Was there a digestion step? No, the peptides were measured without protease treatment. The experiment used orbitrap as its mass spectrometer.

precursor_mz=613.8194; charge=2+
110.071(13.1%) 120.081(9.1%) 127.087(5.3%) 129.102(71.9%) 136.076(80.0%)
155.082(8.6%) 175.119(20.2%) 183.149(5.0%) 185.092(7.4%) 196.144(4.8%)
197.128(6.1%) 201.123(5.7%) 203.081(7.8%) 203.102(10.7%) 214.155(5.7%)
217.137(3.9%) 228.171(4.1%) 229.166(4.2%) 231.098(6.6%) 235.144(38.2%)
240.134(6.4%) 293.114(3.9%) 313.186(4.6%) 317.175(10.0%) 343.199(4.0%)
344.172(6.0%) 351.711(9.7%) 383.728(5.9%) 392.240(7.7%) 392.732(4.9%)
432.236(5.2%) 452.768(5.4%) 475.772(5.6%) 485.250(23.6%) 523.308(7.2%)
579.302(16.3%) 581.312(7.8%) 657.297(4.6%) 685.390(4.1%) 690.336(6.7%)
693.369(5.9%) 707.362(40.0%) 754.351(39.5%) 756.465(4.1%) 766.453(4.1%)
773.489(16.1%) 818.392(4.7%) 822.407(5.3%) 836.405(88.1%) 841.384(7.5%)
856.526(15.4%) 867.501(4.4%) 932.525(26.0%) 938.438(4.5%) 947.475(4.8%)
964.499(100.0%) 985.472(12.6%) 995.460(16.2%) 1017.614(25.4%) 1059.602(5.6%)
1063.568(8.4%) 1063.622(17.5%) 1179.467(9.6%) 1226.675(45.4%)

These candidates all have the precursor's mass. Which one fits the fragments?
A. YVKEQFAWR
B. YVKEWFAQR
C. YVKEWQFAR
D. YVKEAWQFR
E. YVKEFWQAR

It is A, YVKEQFAWR.

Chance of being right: 0.99
Annotated peaks: 120.081 -> immonium F, 136.076 -> immonium Y, 175.119 -> y1, 228.171 -> internal-VK, 235.144 -> a2, 344.172 -> y2-17, 432.236 -> y3, 579.302 -> y4, 690.336 -> y5-17, 707.362 -> y5, 818.392 -> y6-18, 836.405 -> y6, 947.475 -> y7-17, 964.499 -> y7, 1063.568 -> y8
Looks chimeric with: TEGPSPGDFRY, 2+, precursor 613.28. Ions: 231.098 -> b2, 485.250 -> y3, 657.297 -> y5, 754.351 -> y6, 841.384 -> y7, 938.438 -> y8, 995.460 -> y9